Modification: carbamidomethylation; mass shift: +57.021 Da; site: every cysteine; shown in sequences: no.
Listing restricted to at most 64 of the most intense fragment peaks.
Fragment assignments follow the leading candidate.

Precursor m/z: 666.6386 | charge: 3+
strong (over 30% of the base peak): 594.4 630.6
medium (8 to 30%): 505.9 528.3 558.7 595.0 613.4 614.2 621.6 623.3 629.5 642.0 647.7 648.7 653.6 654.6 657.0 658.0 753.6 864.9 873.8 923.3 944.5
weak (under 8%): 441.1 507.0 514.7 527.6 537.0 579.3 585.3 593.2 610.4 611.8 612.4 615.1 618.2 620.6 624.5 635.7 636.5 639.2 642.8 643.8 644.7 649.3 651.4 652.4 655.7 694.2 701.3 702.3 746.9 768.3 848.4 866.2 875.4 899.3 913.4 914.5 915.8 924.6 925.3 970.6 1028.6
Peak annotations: 579.3 = y5, 753.6 = y7, 913.4 = y8, 768.3 = b7, 899.3 = b8, 623.3 = b11^2, 873.8 = b16^2, 923.3 = b17^2, 505.9 = b9-H2O^2, 864.9 = b16-H2O^2
Leading candidate: AMHQAQTMEGCSSPMVVK[+6.0201], favoured

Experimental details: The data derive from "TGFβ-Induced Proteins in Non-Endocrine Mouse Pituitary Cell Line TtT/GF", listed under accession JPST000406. This one is from Mus musculus. Conditions of this sample: strain: TtT/GF; material: cultured cells; silac mix: vehicle (light) and TGFβ (heavy); fraction: fraction 15. The digest was prepared with trypsin. Spectra from LTQ Orbitrap. Fragment tolerance: 0.5 m/z.